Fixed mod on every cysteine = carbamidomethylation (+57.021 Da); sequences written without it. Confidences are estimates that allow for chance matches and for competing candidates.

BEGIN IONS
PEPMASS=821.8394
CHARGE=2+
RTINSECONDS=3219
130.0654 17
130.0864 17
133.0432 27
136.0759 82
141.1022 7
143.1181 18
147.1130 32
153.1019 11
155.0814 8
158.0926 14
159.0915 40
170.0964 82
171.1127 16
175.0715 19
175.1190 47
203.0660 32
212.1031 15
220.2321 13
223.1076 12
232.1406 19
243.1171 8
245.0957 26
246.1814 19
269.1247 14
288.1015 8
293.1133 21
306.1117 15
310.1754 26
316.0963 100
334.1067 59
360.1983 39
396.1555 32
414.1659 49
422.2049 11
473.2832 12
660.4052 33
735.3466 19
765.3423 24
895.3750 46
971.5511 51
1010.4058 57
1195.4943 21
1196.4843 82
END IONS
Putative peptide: not identified
Observed mass: 1641.664 Da

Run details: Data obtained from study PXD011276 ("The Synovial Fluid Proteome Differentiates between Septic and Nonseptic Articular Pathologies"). The sample originates from Equus caballus. Sample conditions: material: synovial fluid; health: osteochondrosis; extract: ProteoMiner low-abundance protein enrichment, on-bead tryptic digest. Cleaved with trypsin. Instrument for these spectra: Q Exactive.